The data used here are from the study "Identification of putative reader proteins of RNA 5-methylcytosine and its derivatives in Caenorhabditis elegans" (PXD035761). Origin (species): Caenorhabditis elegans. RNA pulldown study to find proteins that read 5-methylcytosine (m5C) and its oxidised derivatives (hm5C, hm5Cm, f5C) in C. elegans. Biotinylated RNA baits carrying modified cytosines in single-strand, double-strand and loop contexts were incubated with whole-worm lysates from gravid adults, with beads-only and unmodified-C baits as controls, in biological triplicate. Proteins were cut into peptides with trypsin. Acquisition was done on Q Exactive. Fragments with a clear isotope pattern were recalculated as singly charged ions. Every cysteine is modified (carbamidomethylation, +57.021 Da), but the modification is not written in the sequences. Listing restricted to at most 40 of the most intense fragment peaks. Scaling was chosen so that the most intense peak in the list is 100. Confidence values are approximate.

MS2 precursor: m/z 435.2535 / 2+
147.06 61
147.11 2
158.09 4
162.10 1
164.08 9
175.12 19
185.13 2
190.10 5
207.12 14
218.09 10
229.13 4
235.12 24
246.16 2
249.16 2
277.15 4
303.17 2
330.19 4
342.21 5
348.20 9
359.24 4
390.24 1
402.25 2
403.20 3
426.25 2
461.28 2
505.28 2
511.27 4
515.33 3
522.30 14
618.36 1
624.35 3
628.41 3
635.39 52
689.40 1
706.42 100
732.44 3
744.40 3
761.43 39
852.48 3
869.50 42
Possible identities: {"[+26.0157]-HALYLAR": 0.80}
Neutral mass: 868.492 Da
Fragment ions: {"158.09": "y1-NH3", "164.08": "b1", "175.12": "y1", "185.13": "internal-AL", "207.12": "a2", "229.13": "y2-NH3", "235.12": "b2", "246.16": "y2", "249.16": "internal-LY-CO", "277.15": "internal-LY", "330.19": "b3-H2O", "342.21": "y3-NH3", "348.20": "b6(2+)", "359.24": "y3", "390.24": "internal-LYL", "426.25": "parent-H2O(2+)", "461.28": "internal-ALYL", "505.28": "y4-NH3", "511.27": "b4", "522.30": "y4", "618.36": "y5-NH3", "624.35": "b5", "635.39": "y5", "689.40": "y6-NH3", "706.42": "y6", "869.50": "parent"}